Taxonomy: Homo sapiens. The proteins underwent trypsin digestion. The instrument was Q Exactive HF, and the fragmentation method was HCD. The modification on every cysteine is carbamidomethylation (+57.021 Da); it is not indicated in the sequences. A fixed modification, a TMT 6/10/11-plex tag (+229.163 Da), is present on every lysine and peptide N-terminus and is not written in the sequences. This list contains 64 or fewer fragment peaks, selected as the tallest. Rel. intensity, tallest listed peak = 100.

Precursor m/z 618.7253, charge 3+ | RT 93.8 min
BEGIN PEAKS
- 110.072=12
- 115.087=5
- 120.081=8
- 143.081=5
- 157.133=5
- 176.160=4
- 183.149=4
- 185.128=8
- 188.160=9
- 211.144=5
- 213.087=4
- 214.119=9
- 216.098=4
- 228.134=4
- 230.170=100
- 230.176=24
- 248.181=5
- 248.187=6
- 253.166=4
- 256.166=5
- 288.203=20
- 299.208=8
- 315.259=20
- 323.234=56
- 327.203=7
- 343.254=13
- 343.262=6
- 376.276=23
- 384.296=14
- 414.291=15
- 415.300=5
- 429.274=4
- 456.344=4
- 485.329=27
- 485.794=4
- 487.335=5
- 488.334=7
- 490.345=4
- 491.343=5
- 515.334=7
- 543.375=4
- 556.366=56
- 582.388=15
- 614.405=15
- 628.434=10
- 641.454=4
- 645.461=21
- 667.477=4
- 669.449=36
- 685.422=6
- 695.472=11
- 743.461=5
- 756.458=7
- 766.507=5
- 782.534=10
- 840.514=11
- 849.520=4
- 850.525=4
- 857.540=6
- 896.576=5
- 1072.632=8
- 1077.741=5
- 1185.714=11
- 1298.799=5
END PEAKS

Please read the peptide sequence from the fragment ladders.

Neutral precursor mass: 1853.154 Da, from m/z 618.7253 at charge 3+.

Here is the y series, read from the C-terminus and starting from water plus a proton (19.018):
y1 376.276: +357.258 = K(+229.16)
y3 645.461: +269.185 = possibly L/I + R
y5 857.540: +212.079 = possibly D + P
y7 1072.632: +215.092 = possibly N + T, or Q + S
y8 1185.714: +113.082 = L/I
y9 1298.799: +113.085 = L/I
Gap from the last y ion to MH+: 555.36 = residues not identified by this step

In the b series, reading runs from the N-terminus and begins at a proton (1.007):
b1 343.254: +342.247 = L/I with the terminal +229.16
b2 414.291: +71.037 = A
b3 485.329: +71.038 = A
b4 556.366: +71.037 = A
b5 669.449: +113.083 = L/I
b6 782.534: +113.085 = L/I
b7 896.576: +114.042 = N

Between the cleavages of b 896.576 and y 857.540, by the precursor mass: 101.05 = T

The steps fix LAAALLNT[212.079 Da][269.185 Da]K, where a mass stands for residues that they leave open. Read L as L or I.

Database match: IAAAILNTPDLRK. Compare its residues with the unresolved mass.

PD weighs 212.080, for the gap of 212.079.
LR weighs 269.185, for the gap of 269.185.
Whole peptide: calculated 1853.150 Da, measured 1853.154.

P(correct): 99%
Labelled peaks:
- tag ion, 230.170
- b4, 556.366
- y3 2+, 323.234
- b5, 669.449
- b3, 485.329
- y1, 376.276
- y3, 645.461
- a1, 315.259
- b2, 414.291
- b1, 343.254
- y5-NH3, 840.514
- y8, 1185.714
- y3-NH3, 628.434
- b6, 782.534
- internal AAA, 214.119
- y7, 1072.632
- internal AI, 185.128
- y12 2+, 756.458
- internal AAAI, 327.203
- y5, 857.540
- y10 2+, 685.422
- b7, 896.576
- y4-NH3, 743.461
- y9, 1298.799
- internal AA-CO, 115.087
- internal AI-CO, 157.133
- internal AAI, 256.166
- internal AA, 143.081
- internal NT, 216.098
- a5, 641.454
- internal LN, 228.134
- internal PD, 213.087
- y5 2+, 429.274